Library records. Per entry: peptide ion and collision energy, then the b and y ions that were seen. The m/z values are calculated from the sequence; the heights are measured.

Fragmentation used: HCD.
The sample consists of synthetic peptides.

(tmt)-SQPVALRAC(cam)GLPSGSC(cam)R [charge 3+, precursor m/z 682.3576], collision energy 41
(175.119;52.0) y1
(317.202;43.0) b1
(332.148;11.0) y6++
(335.150;9.0) y2
(422.182;4.0) y3
(445.261;100.0) b2
(479.203;12.0) y4
(491.306;16.0) b7++
(542.314;5.0) b3
(566.235;20.0) y5
(606.840;7.0) b9++
(610.785;3.0) y11++
(635.350;35.0) b10++
(641.382;43.0) b4
(663.288;89.0) y6
(667.327;6.0) y12++
(691.892;38.0) b11++
(702.845;3.0) y13++
(712.419;54.0) b5
(740.419;3.0) b12++
(752.380;4.0) y14++
(776.372;9.0) y7
(783.935;11.0) b13++
(800.906;37.0) y15++
(812.446;13.0) b14++
(825.503;14.0) b6
(833.393;25.0) y8
(855.962;7.0) b15++
(864.935;9.0) y16++
(935.977;11.0) b16++
(993.424;16.0) y9
(1064.461;30.0) y10

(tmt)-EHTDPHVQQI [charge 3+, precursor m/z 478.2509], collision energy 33
(132.102;16.0) y1
(248.639;15.0) b2++
(260.160;4.0) y2
(299.163;7.0) b3++
(356.677;51.0) b4++
(359.213;13.0) b1
(405.203;5.0) b5++
(473.733;100.0) b6++
(496.272;18.0) b2
(523.267;29.0) b7++
(587.296;27.0) b8++
(597.319;3.0) b3
(651.325;7.0) b9++
(712.346;97.0) b4
(721.399;5.0) y6
(809.399;7.0) b5
(946.458;3.0) b6

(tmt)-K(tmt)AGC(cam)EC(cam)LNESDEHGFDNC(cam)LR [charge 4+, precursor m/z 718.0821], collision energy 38
(175.119;52.0) y1
(288.203;10.0) y2
(294.218;5.0) b1++
(329.736;4.0) b2++
(358.247;4.0) b3++
(438.262;14.0) b4++
(448.234;7.0) y3
(502.784;31.0) b5++
(509.730;29.0) y8++
(562.277;45.0) y4
(582.799;70.0) b6++
(587.428;8.0) b1
(639.341;31.0) b7++
(663.645;7.0) b13+++
(677.304;21.0) y5
(696.362;55.0) b8++
(760.884;25.0) b9++
(770.017;4.0) b16+++
(804.400;8.0) b10++
(824.372;25.0) y6
(861.913;55.0) b11++
(881.393;100.0) y7
(926.435;18.0) b12++
(1004.560;6.0) b5
(1018.452;17.0) y8
(1147.495;4.0) y9
(1164.591;4.0) b6
(1277.675;6.0) b7
(1349.554;5.0) y11

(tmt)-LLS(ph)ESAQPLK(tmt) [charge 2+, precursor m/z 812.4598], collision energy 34
(343.254;62.0) b1
(376.276;62.0) y1
(456.338;28.0) b2
(489.360;5.0) y2
(586.413;100.0) y3
(714.471;9.0) y4
(785.508;9.0) y5
(872.540;11.0) y6
(910.448;1.0) b6
(1001.583;6.0) y7
(1038.507;4.0) b7

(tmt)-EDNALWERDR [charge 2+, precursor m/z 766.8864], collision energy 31
(175.119;100.0) y1
(290.146;7.7) y2
(359.213;15.4) b1
(474.240;53.9) b2
(530.270;30.8) y8++
(587.784;15.4) y9++
(588.283;15.4) b3
(679.831;100.0) b9++
(772.404;7.7) b5
(1059.533;23.1) y8
(1087.526;15.4) b7
(1358.654;84.6) b9